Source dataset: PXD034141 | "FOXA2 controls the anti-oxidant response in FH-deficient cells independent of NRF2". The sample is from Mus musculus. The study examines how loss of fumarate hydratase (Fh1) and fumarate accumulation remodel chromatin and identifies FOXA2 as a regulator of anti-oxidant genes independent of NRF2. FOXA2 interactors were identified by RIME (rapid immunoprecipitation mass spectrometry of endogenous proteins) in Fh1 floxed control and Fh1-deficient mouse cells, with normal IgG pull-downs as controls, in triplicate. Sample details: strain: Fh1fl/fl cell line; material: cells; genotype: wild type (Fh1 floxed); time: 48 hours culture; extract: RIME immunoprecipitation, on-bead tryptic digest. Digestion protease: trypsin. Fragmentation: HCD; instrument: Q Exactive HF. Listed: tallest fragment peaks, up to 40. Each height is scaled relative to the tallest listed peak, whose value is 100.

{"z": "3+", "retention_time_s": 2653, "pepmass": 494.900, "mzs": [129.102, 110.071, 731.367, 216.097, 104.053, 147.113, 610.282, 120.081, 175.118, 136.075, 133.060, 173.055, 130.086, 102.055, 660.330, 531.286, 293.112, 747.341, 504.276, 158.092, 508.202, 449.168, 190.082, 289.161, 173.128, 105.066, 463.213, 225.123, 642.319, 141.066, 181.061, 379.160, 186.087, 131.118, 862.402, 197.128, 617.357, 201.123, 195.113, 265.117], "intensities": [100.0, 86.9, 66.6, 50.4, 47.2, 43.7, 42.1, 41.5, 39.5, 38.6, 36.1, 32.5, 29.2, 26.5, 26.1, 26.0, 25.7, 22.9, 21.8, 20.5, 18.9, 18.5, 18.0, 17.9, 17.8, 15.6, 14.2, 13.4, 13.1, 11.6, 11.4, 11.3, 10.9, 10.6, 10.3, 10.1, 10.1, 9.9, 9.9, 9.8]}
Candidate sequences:
  SQYEIMAEK[+114.0317]NR | probable
Formula: C62H99N17O23S | Calculated monoisotopic mass: 1481.6820 Da | Explained intensity: 38% | Protein match: Keratin, type I cytoskeletal 19 (Krt19, P19001) | Species: Mus musculus | Observed mass: 1481.678 Da | Residues the ladder does not order: S1-Q2
Ions assigned: immonium E = 102.055, immonium M = 104.053, immonium Y = 136.075, y1-NH3 = 158.092, y1 = 175.118, b2 = 216.097, y2 = 289.161, b3 = 379.160, b4 = 508.202, y3 = 531.286, y4-H2O = 642.319, y4 = 660.330, y5 = 731.367, y6 = 862.402